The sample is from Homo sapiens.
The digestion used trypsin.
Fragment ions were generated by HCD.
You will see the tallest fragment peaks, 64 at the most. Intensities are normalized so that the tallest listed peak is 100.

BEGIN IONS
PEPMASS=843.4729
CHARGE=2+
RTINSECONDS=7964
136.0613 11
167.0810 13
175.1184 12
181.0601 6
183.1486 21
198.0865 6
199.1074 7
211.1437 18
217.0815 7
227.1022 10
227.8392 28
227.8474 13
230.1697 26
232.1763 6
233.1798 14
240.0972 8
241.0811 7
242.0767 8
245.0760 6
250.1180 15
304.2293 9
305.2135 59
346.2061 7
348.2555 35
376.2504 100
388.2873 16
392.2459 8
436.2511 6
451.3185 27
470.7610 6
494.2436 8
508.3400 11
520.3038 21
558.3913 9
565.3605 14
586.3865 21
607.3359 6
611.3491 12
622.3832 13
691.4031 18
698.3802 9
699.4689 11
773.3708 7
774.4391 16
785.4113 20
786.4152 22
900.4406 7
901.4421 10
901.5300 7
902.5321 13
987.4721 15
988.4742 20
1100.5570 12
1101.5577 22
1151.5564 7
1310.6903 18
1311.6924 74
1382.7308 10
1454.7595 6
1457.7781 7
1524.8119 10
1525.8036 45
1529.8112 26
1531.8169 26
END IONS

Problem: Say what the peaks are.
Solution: y1 451.32, y2 611.35, y3 698.38, y4 785.41, y5 900.44, y6 987.47, y6^2 494.24, y7 1100.56, y9 1310.69, b1 376.25, b3 586.39, b4 699.47, b6 901.53, a1 348.26, a3 558.39, intact tag 305.21

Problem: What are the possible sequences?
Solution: [+304.2071]-APILSDSSC[+57.0215]K[+304.2071] 0.99

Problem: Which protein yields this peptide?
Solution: Serine protease 1 (PRSS1, P00760, Bos taurus), residues 163 to 172.

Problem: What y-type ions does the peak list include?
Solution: y1, y2, y3, y4, y5, y6, y7 and y9.

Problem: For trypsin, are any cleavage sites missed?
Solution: Zero.

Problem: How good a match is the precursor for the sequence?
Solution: Computed m/z 843.4730, giving -0.2 ppm error.